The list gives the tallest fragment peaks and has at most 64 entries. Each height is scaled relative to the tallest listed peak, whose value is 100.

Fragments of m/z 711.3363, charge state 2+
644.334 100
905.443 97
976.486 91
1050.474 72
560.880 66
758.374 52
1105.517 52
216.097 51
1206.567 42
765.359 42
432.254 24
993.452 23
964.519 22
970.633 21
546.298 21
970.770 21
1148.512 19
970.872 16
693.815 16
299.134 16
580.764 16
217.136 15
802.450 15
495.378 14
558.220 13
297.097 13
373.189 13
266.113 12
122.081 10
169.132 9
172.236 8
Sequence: TNTEAFNPDAVSR (confidence 0.99)
Calculated monoisotopic mass: 1420.6583 Da
Precursor error: -0.2 ppm
Cleavages seen: 7 of 12
Peak assignments: 432.254 (y4), 644.334 (y6 +PD), 758.374 (y7 +N), 905.443 (y8 +F), 976.486 (y9 +A), 1105.517 (y10 +E), 1206.567 (y11 +T), 216.097 (b2 +TN), 299.134 (b3-H2O)

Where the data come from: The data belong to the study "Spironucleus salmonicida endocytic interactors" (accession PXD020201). Source organism: Spironucleus salmonicida. Sample conditions: extract: native anti-HA co-immunoprecipitation eluate. The digest was prepared with trypsin. Acquisition was done on Orbitrap Fusion Lumos.